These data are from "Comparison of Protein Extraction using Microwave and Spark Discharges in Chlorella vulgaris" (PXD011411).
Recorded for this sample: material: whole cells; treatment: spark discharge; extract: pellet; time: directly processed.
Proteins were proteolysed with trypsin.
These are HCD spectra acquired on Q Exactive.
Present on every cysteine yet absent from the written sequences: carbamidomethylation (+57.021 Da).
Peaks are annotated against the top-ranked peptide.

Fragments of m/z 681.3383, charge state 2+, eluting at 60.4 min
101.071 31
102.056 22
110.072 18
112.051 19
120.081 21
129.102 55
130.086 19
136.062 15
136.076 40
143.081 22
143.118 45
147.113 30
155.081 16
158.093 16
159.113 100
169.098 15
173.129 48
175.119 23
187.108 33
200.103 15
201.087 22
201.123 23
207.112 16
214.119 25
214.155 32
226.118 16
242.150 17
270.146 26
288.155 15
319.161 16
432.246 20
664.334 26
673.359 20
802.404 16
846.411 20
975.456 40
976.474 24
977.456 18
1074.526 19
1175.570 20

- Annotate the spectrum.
  102.056	imm(E)
129.102	y1-H2O
130.086	y1-NH3
147.113	y1
159.113	a2
169.098	b2-H2O
187.108	b2
270.146	b3-H2O
288.155	b3
319.161	y3
432.246	y4
846.411	y8
975.456	y9
1074.526	y10
1175.570	y11

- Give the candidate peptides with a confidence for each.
  1. SVTVEDEAVIGDK [0.90]

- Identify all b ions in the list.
  b2 and b3.

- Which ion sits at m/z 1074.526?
  m/z 1074.526 represents y10, namely the last 10 residues (VEDEAVIGDK), charge 1+.